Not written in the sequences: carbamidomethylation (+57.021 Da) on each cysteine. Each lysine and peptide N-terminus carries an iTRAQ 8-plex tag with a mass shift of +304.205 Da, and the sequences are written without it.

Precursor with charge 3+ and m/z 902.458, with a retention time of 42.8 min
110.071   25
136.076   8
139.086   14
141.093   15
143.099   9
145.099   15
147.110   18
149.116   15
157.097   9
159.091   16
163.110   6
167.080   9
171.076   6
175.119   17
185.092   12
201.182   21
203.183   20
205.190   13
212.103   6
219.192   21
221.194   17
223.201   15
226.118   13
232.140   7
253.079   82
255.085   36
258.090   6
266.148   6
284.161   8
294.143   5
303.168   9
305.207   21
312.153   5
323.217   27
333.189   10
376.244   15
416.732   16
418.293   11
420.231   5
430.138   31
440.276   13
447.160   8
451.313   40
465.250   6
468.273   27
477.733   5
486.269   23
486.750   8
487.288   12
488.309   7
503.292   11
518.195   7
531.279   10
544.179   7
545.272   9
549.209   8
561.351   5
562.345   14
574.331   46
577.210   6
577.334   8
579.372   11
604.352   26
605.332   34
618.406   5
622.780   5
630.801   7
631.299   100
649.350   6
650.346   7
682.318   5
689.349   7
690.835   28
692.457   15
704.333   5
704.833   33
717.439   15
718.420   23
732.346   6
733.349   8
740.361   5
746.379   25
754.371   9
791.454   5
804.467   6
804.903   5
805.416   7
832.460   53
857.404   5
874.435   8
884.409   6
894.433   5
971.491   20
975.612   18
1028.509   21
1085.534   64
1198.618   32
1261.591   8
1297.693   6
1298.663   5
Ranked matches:
1. YHINPCGDFVIGGPQGDAGLTGR (90%)
Modifications: only the fixed ones
Monoisotopic mass: 2704.3334 Da
Intensity explained: 49%
Source protein: S-adenosylmethionine synthase (C7M84_003584, A0A3R7MAV7)
Taxon: Penaeus vannamei
Interpreted peaks: 110.071 immonium H, 136.076 immonium Y, 175.119 y(1), 212.103 internal-NP, 226.118 internal-PQ, 232.140 y(2), 258.090 internal-PC, 303.168 b(2)++, 333.189 y(3), 416.732 b(4)++, 430.138 internal-PCGD, 440.276 a(1), 468.273 b(1), 477.733 y(10)-NH3++, 486.269 y(5)-NH3, 503.292 y(5), 545.272 b(6)++, 574.331 y(6), 577.210 internal-PCGDF, 577.334 a(2), 605.332 b(2), 622.780 b(8)-NH3++, 631.299 b(8)++, 649.350 y(14)++, 689.349 y(7), 704.833 b(9)++, 718.420 b(3), 746.379 y(8), 754.371 b(10)++, 804.467 a(4), 832.460 b(4), 857.404 y(9)-NH3, 874.435 y(9), 971.491 y(10), 1028.509 y(11), 1085.534 y(12), 1198.618 y(13), 1261.591 b(8), 1297.693 y(14)

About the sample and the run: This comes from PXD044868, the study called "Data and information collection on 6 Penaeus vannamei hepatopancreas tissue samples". Sampled organism(s): Penaeus vannamei. Conditions of this sample: material: hepatopancreas; treatment: white spot syndrome virus infection; time: 12 h post infection. The peptides come from proteins digested with trypsin. Spectra were acquired on Q Exactive HF.